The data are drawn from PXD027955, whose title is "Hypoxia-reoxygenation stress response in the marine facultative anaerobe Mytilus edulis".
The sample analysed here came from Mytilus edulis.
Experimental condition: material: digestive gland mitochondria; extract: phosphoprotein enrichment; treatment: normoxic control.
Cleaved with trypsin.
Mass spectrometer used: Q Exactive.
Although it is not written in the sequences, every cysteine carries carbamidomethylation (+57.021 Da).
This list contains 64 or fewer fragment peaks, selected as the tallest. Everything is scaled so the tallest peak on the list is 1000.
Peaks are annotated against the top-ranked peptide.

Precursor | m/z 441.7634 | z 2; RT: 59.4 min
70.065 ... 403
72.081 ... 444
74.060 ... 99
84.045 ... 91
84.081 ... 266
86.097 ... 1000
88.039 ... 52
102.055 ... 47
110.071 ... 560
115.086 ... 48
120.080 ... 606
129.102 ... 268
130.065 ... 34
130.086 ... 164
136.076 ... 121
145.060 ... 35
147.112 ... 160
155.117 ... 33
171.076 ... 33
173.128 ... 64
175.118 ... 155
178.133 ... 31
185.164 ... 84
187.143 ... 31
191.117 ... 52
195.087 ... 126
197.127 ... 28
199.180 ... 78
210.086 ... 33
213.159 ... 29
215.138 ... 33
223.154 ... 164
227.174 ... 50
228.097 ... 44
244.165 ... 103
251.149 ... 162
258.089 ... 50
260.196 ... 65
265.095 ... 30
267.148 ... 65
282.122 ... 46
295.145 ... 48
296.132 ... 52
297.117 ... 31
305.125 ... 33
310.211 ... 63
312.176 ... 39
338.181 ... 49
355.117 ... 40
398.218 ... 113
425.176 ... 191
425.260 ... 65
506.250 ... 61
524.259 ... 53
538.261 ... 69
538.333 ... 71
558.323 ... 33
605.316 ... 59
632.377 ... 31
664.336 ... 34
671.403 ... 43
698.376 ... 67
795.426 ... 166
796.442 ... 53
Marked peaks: 86.097 imm L/I; 110.071 imm H; 72.081 imm V; 129.102 y1-H2O; 84.081 imm K-NH3; 223.154 a2; 130.086 y1-NH3; 251.149 b2; 147.112 y1; 260.196 y2; 506.250 b4-H2O; 605.316 b5-H2O; 524.259 b4; 215.138 y4-NH3^2+; 632.377 y5
Top candidate: HLWSVLK
Estimated probability: 95%
Runners-up: none found
Elemental formula: C43H67N11O9
Calculated monoisotopic mass: 881.5123 Da
Mass error: -0.1 ppm
Bond coverage: 4 of 6
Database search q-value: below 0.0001
From protein: ABCA5 (MEDL_57467, A0A8S3UP62)
Taxon: Mytilus edulis
Neutral mass: 881.512 Da
Order not fixed by the main ion series: H1-L2, W3-S4